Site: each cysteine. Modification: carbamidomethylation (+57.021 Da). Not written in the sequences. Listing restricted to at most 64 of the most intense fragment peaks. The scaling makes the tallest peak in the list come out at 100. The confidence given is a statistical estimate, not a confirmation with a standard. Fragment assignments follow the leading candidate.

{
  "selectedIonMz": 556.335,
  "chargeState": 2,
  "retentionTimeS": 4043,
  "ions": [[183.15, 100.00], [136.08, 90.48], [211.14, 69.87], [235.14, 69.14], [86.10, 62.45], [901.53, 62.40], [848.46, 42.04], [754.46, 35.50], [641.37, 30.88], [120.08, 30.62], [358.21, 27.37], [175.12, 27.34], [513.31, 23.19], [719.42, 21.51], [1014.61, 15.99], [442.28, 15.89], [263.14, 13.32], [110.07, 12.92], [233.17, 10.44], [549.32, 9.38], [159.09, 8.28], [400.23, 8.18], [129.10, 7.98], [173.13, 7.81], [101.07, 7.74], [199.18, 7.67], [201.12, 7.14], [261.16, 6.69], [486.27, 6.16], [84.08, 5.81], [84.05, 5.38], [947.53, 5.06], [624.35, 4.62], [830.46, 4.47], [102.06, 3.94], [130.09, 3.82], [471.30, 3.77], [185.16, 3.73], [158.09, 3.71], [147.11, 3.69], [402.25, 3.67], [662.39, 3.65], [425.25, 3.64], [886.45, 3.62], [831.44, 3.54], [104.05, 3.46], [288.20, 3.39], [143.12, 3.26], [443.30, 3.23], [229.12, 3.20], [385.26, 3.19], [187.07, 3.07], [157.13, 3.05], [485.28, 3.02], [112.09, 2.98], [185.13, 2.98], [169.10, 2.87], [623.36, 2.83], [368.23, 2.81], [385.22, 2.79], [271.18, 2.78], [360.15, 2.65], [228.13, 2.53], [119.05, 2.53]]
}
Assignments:
183.15	a2+
211.14	b2+
86.10	imm L/I
901.53	y8+
754.46	y7+
641.37	y6+
120.08	imm F
358.21	b3+
175.12	y1+
513.31	y5+
1014.61	y9+
442.28	y4+
233.17	internal-LF-CO
101.07	imm Q
261.16	internal-LF
84.05	imm Q-NH3
624.35	y6-NH3+
471.30	b4+
158.09	y1-NH3+
425.25	y4-NH3+
288.20	y2+
385.26	y3+
112.09	imm R-NH3
368.23	y3-NH3+
271.18	y2-NH3+
Leading candidate: PLFLQAGPIR
Confidence in the match: fairly high
Modifications: none | Formula: C53H86N14O12 | Theoretical neutral mass: 1110.6550 Da | Observed mass: 1110.655 Da | Stretches of unproven order: none
Likely co-fragmented peptide: YVEGIFNLR, charge 2, m/z 555.80; its peaks: b2+ 263.14, y3+ 402.25, y4+ 549.32, y5+ 662.39, y6+ 719.42, y7+ 848.46, y8+ 947.53

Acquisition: Origin (species): Myxococcus xanthus DK 1622. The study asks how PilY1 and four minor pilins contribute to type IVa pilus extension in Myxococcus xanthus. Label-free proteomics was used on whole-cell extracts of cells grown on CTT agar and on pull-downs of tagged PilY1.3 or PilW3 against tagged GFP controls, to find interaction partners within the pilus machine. Experimental condition: strain: DK1622 derivative. Proteolytic enzyme: trypsin. Source instrument: Q Exactive.